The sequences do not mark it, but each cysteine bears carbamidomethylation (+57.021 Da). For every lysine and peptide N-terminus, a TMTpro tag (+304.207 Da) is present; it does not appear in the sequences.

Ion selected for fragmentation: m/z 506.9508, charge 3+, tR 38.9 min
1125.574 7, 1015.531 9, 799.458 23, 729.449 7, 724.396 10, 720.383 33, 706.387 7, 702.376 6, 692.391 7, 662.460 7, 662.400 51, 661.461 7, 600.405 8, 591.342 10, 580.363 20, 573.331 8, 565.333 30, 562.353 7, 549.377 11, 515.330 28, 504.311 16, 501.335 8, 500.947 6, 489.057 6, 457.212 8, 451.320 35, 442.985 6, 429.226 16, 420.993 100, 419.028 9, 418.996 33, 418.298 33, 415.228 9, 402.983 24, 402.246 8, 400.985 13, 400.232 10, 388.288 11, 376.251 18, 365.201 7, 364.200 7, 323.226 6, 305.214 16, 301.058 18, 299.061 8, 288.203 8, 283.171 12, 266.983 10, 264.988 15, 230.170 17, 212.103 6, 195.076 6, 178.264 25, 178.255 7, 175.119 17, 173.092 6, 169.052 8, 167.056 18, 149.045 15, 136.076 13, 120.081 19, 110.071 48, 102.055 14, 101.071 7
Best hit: AQSEHFINLR
Confidence in the match: 99%
Mods: only the fixed ones
Cleavages seen: 9 of 9
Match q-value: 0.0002
Protein: Calpain-1 catalytic subunit (Capn1, O35350)
Precursor neutral mass: 1517.831 Da
Order not shown by the fragments: none
Assigned peaks: y1 175.119, y2 288.203, y3 402.246, y4 515.330, y5 662.400, y6 799.458, y6^2 400.232, y8 1015.531, b1 376.251, b2 504.311, b3 591.342, b4 720.383, b5^2 429.226, y9-18 1125.574, b3-18 573.331, b4-18 702.376, a4 692.391, precursor-18^3 500.947, imm. Q 101.071, imm. E 102.055, imm. H 110.071, imm. F 120.081, cleaved tag 305.214

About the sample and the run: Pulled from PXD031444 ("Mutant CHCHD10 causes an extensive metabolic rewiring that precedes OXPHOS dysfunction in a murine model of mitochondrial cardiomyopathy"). In terms of species, the sample is from Mus musculus. Conditions of this sample: material: heart. Protein cleavage by trypsin. Run on Orbitrap Fusion Lumos, fragmented with HCD.